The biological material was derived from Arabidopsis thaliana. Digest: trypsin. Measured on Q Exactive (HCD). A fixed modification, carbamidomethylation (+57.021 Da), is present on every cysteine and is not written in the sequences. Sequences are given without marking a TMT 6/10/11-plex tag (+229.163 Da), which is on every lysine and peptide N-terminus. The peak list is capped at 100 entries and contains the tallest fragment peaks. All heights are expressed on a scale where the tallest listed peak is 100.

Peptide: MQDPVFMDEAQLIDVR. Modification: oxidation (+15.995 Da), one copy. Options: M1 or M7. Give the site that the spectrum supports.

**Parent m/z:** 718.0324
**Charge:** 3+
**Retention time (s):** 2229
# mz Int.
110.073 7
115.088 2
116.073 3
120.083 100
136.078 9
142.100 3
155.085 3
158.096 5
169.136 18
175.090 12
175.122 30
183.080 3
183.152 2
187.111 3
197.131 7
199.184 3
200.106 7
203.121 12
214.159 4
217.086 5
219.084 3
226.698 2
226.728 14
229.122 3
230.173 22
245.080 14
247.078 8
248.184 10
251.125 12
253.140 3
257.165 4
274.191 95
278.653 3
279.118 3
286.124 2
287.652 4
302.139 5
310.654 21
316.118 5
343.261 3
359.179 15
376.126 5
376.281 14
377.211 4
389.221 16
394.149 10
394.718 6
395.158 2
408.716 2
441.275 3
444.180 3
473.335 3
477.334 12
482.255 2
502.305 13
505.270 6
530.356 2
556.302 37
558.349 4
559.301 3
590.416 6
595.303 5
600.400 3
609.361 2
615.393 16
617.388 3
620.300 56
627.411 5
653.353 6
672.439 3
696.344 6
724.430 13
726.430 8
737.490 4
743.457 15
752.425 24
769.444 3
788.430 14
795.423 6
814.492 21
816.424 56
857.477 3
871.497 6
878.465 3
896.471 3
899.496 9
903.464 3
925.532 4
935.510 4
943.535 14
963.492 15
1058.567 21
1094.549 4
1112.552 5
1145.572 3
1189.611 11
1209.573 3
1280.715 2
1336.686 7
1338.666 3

The evidence from b3 at 620.300, b5 at 816.424 and b6 at 963.492 fits M1 and not M7. Assigned site M1: M[Oxidation]QDPVFMDEAQLIDVR.

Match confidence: 99%
Ions assigned:
- 175.12: y1
- 274.19: y2
- 389.22: y3
- 502.31: y4
- 615.39: y5
- 743.46: y6
- 814.49: y7
- 943.54: y8
- 1058.57: y9
- 1189.61: y10
- 595.30: y10++
- 1336.69: y11
- 377.21: b1
- 505.27: b2
- 620.30: b3
- 816.42: b5
- 963.49: b6
- 1094.55: b7
- 1209.57: b8
- 158.10: y1-NH3
- 257.17: y2-NH3
- 726.43: y6-NH3
- 925.53: y8-H2O
- 441.28: b2-CH4SO
- 556.30: b3-CH4SO
- 653.35: b4-CH4SO
- 752.43: b5-CH4SO
- 899.50: b6-CH4SO
- 1145.57: b8-CH4SO
- 788.43: a5
- 935.51: a6
- 169.14: PV-CO internal
- 197.13: PV internal
- 200.11: AQ internal
- 217.09: DE-CO internal
- 219.08: MD-CO internal
- 229.12: ID internal
- 245.08: DE internal
- 247.08: MD internal
- 251.13: FM-CO internal
- 279.12: FM internal
- 316.12: DEA internal
- 376.13: MDE internal
- 394.15: FMD internal
- 444.18: DEAQ internal
- 120.08: immonium F
- 230.17: tag ion
- 395.16: FMD internal isotope